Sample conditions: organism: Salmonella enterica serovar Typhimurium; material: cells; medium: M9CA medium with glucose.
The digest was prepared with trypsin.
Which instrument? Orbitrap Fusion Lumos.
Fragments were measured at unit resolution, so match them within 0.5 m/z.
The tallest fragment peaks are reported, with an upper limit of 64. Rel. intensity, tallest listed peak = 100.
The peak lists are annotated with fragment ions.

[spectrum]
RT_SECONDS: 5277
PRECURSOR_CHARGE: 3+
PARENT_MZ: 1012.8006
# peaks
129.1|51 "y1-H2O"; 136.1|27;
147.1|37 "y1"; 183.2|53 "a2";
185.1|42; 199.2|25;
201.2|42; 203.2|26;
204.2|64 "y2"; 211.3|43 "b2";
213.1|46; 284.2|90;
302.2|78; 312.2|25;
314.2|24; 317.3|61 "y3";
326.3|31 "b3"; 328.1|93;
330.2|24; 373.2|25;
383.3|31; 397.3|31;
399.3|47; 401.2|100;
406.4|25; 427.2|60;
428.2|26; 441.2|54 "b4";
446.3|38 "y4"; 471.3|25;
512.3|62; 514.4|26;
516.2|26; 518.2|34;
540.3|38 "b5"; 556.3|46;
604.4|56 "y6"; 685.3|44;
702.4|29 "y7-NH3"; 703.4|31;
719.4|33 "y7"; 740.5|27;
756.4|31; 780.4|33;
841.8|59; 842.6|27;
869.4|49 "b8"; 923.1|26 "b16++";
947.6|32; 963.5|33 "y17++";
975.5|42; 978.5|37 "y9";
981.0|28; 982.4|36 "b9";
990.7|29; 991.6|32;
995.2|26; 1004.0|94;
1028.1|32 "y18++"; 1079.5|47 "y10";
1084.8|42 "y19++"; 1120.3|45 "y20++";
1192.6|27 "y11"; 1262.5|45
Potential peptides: {"LPDDVEEAIEAEM[Oxidation]EKEITC[Carbamidomethyl]VDSAELGK": "moderate", "LPDDVEEAIEAEM[Oxidation]EKELTC[Carbamidomethyl]VDSAELGK": "very weak"}
The sequence fits with Ile and with Leu.
Neutral mass: 3035.380 Da